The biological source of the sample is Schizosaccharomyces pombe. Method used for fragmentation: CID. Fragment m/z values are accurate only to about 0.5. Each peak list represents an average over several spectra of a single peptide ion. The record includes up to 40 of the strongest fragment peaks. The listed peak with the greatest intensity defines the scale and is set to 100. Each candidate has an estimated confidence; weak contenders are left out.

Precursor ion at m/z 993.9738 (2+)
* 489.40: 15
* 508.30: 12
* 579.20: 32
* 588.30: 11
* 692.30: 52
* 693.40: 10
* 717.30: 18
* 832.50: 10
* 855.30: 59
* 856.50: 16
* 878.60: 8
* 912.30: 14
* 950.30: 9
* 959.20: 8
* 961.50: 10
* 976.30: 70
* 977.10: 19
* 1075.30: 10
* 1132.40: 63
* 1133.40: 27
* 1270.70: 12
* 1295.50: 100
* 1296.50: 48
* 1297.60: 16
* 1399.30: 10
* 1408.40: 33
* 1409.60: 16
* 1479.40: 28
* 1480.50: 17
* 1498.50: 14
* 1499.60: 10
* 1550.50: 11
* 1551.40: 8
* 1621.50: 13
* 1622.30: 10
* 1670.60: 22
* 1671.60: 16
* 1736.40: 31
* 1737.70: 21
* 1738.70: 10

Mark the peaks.
588.30: y6, 717.30: y7, 961.50: y9, 1075.30: y10, 1132.40: y11, 1295.50: y12, 1408.40: y13, 1550.50: y15, 1621.50: y16, 508.30: b5, 579.20: b6, 692.30: b7, 855.30: b8, 912.30: b9, 1498.50: b14, 1670.60: b16, 693.40: b7+i, 1133.40: y11+i, 1296.50: y12+i, 1409.60: y13+i, 1499.60: b14+i, 1551.40: y15+i, 1622.30: y16+i, 1671.60: b16+i

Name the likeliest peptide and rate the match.
  HIDAAAIYGNEDEVGDGIK | very strong, 99%